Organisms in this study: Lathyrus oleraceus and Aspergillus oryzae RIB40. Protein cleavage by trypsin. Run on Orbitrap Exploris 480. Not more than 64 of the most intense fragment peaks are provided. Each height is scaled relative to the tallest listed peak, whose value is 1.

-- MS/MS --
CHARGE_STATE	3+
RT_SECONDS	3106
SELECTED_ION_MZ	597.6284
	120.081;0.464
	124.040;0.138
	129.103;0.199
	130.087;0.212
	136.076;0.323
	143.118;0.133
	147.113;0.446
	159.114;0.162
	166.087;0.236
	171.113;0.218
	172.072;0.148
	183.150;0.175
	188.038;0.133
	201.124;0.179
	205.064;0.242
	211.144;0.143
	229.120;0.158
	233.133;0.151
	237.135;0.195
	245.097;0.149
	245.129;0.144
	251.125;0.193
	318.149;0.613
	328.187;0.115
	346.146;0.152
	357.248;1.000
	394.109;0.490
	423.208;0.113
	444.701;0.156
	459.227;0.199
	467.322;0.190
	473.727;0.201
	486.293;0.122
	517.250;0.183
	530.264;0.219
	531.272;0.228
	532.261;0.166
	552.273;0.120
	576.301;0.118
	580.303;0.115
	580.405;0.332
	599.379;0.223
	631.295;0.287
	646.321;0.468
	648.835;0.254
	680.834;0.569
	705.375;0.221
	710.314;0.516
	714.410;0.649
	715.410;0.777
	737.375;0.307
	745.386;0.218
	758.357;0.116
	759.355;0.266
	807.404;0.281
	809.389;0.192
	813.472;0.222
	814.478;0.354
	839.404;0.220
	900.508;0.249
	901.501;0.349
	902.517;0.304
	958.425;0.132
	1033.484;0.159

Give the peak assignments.
318.149: b3
680.834: y12^2
710.314: y6
646.321: y6-CH4SO
737.375: y13^2
631.295: y11^2
807.404: y15-CH4SO^2
648.835: y12-CH4SO^2
705.375: y13-CH4SO^2
839.404: y15^2
171.113: b2
745.386: y7-CH4SO
473.727: y8^2
809.389: y7
517.250: y9^2
1033.484: y9
143.118: a2
576.301: p-CH4SO^3
328.187: int. IVD
423.208: y3

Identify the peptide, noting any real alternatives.
LGM(+15.99)IVDLSHVSAETM(+15.99)R (prob. 0.99)